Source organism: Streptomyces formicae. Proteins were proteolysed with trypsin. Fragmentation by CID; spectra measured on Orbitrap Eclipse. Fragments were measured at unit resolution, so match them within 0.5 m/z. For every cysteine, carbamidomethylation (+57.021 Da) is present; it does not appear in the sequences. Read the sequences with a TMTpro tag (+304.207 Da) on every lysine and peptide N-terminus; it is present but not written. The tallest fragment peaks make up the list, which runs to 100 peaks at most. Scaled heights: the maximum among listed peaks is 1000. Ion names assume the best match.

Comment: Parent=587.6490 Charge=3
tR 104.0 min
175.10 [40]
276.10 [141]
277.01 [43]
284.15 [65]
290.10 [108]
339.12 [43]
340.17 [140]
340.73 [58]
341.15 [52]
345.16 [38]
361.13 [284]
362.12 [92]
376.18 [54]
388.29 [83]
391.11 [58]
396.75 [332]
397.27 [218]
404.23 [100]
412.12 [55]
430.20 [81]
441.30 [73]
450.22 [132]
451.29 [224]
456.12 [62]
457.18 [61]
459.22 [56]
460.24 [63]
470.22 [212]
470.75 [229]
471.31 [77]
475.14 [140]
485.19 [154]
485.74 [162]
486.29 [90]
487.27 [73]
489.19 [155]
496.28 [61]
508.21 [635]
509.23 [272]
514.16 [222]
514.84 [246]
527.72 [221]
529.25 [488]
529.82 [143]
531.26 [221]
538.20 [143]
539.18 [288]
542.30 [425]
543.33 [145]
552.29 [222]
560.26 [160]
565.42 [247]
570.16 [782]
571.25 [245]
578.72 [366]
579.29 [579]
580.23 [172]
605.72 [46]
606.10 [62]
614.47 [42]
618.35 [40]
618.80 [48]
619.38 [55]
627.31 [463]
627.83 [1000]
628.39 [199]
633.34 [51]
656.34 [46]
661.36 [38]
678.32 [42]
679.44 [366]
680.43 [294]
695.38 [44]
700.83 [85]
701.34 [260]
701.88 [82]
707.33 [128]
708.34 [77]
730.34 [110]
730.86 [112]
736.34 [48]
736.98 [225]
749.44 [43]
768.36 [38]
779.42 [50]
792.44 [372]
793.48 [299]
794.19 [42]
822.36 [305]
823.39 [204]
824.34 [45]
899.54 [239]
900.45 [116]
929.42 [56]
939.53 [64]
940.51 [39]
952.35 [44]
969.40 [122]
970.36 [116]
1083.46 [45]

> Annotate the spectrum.
  627.83 b(8)^2
  508.21 y(4)
  579.29 y(5)
  792.44 b(4)
  679.44 y(11)^2 or b(3)
  396.75 b(4)^2
  822.36 y(7)
  361.13 y(3)
  509.23 y(4)+i
  701.34 b(9)^2
  527.72 b(6)^2
  823.39 y(7)+i
  580.23 y(5)+i
  485.19 y(8)^2
  707.33 y(6)
  969.40 y(8)
  290.10 y(2)
  404.23 b(1)
  362.12 y(3)+i
  708.34 y(6)+i
  939.53 b(5)
  376.18 a(1)
  736.34 b(10)^2
  605.72 y(10)^2
  952.35 y(8)-NH3
  175.10 y(1)
  618.35 b(8)-H2O^2
  940.51 b(5)+i
  661.36 b(3)-H2O

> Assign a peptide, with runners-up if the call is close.
VFQLFDQAFADR
Estimated confidence: 99%